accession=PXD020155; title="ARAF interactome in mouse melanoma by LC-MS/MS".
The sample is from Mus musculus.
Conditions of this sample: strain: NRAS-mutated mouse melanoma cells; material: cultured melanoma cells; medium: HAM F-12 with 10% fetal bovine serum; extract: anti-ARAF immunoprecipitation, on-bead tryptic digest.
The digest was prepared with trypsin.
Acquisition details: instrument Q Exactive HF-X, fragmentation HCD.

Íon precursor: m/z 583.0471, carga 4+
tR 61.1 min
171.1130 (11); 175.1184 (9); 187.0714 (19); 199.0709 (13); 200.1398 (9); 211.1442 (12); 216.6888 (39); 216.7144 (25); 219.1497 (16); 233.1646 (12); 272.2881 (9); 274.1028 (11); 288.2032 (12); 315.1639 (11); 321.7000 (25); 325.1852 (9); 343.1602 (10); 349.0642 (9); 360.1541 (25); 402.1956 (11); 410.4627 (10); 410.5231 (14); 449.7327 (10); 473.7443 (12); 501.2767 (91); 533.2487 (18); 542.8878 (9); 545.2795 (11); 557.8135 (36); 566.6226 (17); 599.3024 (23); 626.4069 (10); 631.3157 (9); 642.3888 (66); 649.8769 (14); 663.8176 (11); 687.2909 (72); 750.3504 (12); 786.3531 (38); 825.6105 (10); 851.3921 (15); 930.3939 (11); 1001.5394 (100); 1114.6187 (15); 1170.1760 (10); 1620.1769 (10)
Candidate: KAGEDGEVSGEGVLPFDPKELR, strong, 90%
Modifications: none
Formula: C101H161N27O36
Mass error: -0.2 ppm
Matched intensity: 58%
Protein match: Activating signal cointegrator 1 complex subunit 3 (Ascc3, E9PZJ8)
Residues: 353-374
Order not fixed by the main ion series: K1-A2, G3-E7, S9-V13, P15-D17, P18-E20
Fragment ions: 175.1184 is y1, 288.2032 is y2, 642.3888 is y5, 321.7000 is y5²⁺, 1001.5394 is y8, 501.2767 is y8²⁺, 1114.6187 is y9, 557.8135 is y9²⁺, 200.1398 is b2, 687.2909 is b7, 786.3531 is b8, 187.0714 is int GE, 211.1442 is int LP, 274.1028 is int SGE, 343.1602 is int GEGV, 360.1541 is int PFD